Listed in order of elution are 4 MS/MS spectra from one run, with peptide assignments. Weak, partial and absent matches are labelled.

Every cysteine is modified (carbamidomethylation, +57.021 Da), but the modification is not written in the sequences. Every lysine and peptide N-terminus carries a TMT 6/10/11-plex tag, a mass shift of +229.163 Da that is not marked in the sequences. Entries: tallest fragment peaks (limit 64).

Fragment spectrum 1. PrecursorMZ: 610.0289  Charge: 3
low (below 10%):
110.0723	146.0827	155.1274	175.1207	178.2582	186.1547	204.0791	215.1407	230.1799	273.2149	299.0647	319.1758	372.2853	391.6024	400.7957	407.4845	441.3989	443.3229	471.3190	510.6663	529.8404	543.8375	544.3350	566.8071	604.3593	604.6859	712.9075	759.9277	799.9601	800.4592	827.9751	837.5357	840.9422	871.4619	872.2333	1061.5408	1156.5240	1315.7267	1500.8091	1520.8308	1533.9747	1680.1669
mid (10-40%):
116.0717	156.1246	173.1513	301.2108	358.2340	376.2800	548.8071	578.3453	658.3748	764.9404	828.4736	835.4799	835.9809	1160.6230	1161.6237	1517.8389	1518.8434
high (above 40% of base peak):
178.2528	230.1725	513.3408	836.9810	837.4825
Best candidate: AGIKEENDHK - high
Monoisotopic mass: 1827.0459 Da
Annotated peaks:
ion	m/z
y1	376.28
y2	513.34
y5	871.46
b1	301.21
b2	358.23
b3	471.32
b6²⁺	543.84
b8²⁺	658.37
a1	273.21
a3	443.32
p-NH3³⁺	604.36
Imm-H	110.07
cleaved tag	230.17
b6²⁺ isotope	544.34

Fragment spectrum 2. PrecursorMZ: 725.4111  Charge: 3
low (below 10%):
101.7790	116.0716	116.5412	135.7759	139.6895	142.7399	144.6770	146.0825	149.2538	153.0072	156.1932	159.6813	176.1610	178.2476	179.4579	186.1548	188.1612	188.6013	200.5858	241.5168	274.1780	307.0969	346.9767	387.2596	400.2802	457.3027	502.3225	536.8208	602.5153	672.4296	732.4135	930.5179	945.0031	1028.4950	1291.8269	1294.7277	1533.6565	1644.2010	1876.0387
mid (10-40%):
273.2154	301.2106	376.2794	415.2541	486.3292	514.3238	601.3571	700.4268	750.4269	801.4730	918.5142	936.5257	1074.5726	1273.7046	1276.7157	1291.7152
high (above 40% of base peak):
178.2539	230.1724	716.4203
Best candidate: unidentified

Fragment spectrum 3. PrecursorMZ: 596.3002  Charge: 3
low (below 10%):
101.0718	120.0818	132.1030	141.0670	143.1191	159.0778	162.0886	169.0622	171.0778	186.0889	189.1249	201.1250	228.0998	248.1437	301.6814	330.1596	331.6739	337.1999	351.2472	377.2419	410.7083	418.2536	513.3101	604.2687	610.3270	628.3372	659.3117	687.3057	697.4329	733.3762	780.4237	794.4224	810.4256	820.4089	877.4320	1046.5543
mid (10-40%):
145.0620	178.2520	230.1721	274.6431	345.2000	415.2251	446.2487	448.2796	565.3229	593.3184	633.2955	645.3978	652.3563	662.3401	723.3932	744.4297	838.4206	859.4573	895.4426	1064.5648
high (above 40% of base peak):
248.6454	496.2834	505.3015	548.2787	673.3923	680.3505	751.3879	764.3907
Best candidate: not identified

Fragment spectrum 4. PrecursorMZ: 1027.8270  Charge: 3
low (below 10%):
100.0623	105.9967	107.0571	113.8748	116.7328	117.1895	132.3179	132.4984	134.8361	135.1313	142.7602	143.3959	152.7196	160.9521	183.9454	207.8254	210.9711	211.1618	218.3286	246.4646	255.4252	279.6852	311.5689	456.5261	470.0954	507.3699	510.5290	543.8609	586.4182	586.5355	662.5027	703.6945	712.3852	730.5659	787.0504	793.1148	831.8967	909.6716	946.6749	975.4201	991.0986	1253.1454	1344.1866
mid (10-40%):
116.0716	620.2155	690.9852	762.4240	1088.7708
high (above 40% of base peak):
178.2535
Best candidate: none found

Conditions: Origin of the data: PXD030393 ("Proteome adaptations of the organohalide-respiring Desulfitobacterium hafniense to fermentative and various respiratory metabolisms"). The sample is from Desulfitobacterium hafniense DCB-2. Sample conditions: strain: DCB-2; material: cells; extract: OFF-Gel peptide fraction; fraction: 06. Enzyme: trypsin. Tandem mass spectra were obtained on Orbitrap Fusion Lumos by means of HCD fragmentation.